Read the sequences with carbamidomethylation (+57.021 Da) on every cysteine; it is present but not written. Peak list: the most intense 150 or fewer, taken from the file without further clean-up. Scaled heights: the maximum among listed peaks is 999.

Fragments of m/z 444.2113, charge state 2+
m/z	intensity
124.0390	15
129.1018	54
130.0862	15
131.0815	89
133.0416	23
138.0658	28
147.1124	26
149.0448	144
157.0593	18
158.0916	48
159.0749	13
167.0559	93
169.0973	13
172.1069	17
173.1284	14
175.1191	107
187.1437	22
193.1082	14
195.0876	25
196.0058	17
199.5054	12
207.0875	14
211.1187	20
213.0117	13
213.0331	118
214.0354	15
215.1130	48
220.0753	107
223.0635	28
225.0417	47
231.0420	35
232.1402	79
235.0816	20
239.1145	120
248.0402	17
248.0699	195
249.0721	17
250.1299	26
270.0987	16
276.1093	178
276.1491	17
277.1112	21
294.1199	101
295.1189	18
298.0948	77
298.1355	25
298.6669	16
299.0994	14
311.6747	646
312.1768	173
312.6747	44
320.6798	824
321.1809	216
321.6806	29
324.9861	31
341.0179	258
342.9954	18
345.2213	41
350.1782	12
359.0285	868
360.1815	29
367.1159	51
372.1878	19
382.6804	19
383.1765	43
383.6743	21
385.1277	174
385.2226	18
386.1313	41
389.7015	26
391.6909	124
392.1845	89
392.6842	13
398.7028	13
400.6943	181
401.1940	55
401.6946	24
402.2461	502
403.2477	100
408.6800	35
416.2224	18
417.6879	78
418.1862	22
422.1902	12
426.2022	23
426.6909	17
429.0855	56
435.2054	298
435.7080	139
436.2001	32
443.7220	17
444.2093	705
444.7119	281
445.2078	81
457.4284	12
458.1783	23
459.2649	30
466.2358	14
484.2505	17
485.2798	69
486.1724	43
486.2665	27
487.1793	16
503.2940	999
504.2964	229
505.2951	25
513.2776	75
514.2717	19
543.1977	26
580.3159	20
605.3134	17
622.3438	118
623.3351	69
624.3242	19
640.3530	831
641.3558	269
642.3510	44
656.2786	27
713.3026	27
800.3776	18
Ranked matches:
* SCHTGLGR, 0.99
Modifications: only the fixed ones
Formula: C34H58N14O12S
Monoisotopic mass: 886.4079 Da
Error: +0.1 ppm
Explained intensity: 71%
Cleavages seen: 7 of 7
Peak assignments:
175.1191 y1
232.1402 y2
345.2213 y3
402.2461 y4
503.2940 y5
640.3530 y6
320.6798 y6++
800.3776 y7
400.6943 y7++
248.0699 b2
385.1277 b3
486.1724 b4
543.1977 b5
656.2786 b6
713.3026 b7
158.0916 y1-NH3
215.1130 y2-NH3
385.2226 y4-NH3
485.2798 y5-H2O
486.2665 y5-NH3
622.3438 y6-H2O
311.6747 y6-H2O++
391.6909 y7-H2O++
392.1845 y7-NH3++
367.1159 b3-H2O
220.0753 a2
458.1783 a4
435.2054 parent-H2O++
444.2093 parent++
131.0815 internal TG-CO
159.0749 internal TG
211.1187 internal HT-CO
239.1145 internal HT
298.0948 internal CH
133.0416 immonium C(cam)
249.0721 b2 isotope
299.0994 internal CH isotope
312.1768 y6-H2O++ isotope
321.1809 y6++ isotope
321.6806 y6++ 2nd isotope
386.1313 b3 isotope
392.6842 y7-NH3++ isotope
401.1940 y7++ isotope
401.6946 y7++ 2nd isotope
403.2477 y4 isotope
435.7080 parent-H2O++ isotope
444.7119 parent++ isotope
487.1793 b4 isotope
504.2964 y5 isotope
505.2951 y5 2nd isotope
641.3558 y6 isotope

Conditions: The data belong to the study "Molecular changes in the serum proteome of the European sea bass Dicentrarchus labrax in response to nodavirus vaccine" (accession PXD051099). The biological source of the sample is Dicentrarchus labrax. The study characterises the serum proteome of European sea bass by shotgun proteomics and compares serum from fish vaccinated against red-spotted grouper nervous necrosis nodavirus (RGNNV) with serum from unvaccinated fish. Recorded for this sample: material: blood serum. Cleavage enzyme: trypsin. Recorded on Orbitrap Exploris 480.